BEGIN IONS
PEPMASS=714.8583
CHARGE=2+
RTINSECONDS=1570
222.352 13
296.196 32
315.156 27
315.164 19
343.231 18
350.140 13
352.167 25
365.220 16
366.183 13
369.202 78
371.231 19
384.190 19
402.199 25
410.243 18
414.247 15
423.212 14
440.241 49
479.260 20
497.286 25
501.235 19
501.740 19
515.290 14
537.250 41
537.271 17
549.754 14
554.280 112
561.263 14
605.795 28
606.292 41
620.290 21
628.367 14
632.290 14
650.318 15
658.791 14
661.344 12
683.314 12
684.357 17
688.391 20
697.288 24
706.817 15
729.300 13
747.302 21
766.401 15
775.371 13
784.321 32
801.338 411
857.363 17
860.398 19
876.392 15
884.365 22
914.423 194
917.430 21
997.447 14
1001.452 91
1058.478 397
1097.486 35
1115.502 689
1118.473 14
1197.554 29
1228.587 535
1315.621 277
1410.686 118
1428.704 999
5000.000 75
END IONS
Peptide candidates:
1) LSIGGSLSC[Carbamidomethyl]NAHGR - 99%
Formula: C57H97N21O20S | Monoisotopic mass: 1427.6939 Da | Precursor error: +5.7 ppm | Share of listed intensity explained: 85% | Bonds covered: 11 of 13 | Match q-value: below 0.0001 | Measured neutral mass: 1427.702 Da | Stretches of unproven order: S8-C9, G13-R14
Assignments: p (1428.704), y11 (1115.502), y12 (1228.587), y7 (801.338), y10 (1058.478), y13 (1315.621), y8 (914.423), y5 (554.280), y9 (1001.452), y3 (369.202), y4 (440.241), y5-NH3 (537.250), y12-NH3(2+) (606.292), y11-H2O (1097.486), y7-NH3 (784.321), b3-H2O (296.196), b12 (1197.554), y12-H2O(2+) (605.795), y3-NH3 (352.167), y6-NH3 (697.288), y9(2+) isotope (501.740), b4 (371.231), y9(2+) (501.235), internal SIGG (315.164), b5-H2O (410.243), y4-NH3 (423.212), b6 (515.290), b7 (628.367)

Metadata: The sample was taken from Adineta vaga. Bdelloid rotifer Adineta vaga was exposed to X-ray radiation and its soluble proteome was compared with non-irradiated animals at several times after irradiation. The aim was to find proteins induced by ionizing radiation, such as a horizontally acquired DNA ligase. Sample conditions: material: whole animal soluble protein extract. Proteins were digested with trypsin. The instrument was timsTOF Pro.